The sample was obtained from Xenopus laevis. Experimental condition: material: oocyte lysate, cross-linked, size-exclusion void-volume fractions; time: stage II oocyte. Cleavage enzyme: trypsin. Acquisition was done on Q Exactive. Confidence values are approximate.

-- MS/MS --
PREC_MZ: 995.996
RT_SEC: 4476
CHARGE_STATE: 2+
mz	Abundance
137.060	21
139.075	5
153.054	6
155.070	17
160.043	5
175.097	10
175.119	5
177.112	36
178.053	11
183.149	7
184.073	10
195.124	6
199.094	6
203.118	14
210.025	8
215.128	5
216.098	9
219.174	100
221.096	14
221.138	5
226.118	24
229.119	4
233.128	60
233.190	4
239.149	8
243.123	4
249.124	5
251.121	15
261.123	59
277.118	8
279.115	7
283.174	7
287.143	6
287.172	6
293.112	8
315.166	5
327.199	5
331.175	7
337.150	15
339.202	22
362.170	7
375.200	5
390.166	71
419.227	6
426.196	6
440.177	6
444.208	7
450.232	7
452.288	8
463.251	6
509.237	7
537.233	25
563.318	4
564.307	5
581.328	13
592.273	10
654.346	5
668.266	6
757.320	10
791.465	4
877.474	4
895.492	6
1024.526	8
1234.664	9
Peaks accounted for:
mz,ion
221.096,y2
757.320,y6
216.098,b3
315.166,b4
444.208,b5
895.492,b9
1024.526,b10
1234.664,b12
426.196,b5-H2O
877.474,b9-H2O
287.172,a4
Sequences that fit:
1. TGGVEPQLLEPIPYEFMA (90%)
PTMs: none
Monoisotopic mass: 1989.9758 Da
Intensity explained: 10%
Bonds covered: 7 of 17
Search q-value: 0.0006
Measured neutral mass: 1989.977 Da